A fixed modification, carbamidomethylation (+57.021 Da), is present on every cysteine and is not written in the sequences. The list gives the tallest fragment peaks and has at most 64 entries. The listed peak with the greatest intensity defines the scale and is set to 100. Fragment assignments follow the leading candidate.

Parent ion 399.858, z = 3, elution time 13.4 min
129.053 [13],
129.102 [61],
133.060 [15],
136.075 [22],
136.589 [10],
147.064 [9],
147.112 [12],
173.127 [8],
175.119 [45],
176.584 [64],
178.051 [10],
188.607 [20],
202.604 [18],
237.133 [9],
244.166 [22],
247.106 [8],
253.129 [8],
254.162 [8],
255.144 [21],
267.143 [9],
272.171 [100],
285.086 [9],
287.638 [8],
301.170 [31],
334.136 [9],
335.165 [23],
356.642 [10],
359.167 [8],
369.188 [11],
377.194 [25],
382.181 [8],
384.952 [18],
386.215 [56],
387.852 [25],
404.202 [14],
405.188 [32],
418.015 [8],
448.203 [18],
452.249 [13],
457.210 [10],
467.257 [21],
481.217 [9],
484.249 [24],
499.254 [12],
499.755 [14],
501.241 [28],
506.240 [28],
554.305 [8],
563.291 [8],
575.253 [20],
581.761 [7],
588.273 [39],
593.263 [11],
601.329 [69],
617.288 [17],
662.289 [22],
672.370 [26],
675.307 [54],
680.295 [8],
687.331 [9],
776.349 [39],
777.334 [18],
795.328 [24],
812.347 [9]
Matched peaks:
* 175.12 = y1
* 272.17 = y2
* 136.59 = y2^2
* 386.22 = y3
* 501.24 = y4
* 588.27 = y5
* 675.31 = y6
* 776.35 = y7
* 457.21 = y8^2
* 812.35 = b8
* 254.16 = y2-H2O
* 255.14 = y2-NH3
* 369.19 = y3-NH3
* 448.20 = y8-H2O^2
* 267.14 = b3-H2O
* 404.20 = b4-H2O
* 405.19 = b4-NH3
* 202.60 = b4-H2O^2
* 506.24 = b5-NH3
* 253.13 = b5-H2O^2
* 593.26 = b6-NH3
* 680.30 = b7-NH3
* 795.33 = b8-NH3
* 237.13 = internal VH
Likeliest peptide: QGVHTSSDNPR, 99%
Monoisotopic mass: 1196.5534 Da
Share of listed intensity explained: 45%
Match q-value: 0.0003

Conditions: For digestion, trypsin was used. Run on LTQ Orbitrap Elite, fragmented with HCD.